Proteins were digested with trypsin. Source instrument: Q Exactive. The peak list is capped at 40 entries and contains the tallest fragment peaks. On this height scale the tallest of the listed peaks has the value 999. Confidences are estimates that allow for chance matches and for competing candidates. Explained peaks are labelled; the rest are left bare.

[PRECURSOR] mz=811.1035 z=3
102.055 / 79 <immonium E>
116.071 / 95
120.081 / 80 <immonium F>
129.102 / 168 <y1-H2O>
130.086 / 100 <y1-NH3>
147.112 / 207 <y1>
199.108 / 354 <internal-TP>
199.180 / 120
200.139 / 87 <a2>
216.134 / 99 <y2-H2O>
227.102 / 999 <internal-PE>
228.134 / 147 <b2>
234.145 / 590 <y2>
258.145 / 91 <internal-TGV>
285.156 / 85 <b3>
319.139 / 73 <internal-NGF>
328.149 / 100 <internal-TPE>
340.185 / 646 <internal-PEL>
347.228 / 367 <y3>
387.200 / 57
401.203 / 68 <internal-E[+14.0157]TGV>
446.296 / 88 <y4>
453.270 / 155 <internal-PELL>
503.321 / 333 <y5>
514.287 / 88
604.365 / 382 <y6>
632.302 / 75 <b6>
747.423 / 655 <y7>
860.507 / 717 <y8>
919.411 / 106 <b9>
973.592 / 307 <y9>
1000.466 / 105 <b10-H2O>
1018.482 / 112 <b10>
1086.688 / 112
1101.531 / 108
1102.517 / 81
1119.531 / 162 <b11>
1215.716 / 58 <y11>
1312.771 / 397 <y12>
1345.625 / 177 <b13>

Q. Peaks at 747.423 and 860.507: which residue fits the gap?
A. Taking the difference yields 113.084, in agreement with leucine or isoleucine (L/I), residue mass 113.084.

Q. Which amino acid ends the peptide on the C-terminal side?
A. K, that is, lysine.

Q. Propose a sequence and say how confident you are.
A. LNGFAEGTEVTPELLLE[+14.0157]TGVISK (probable)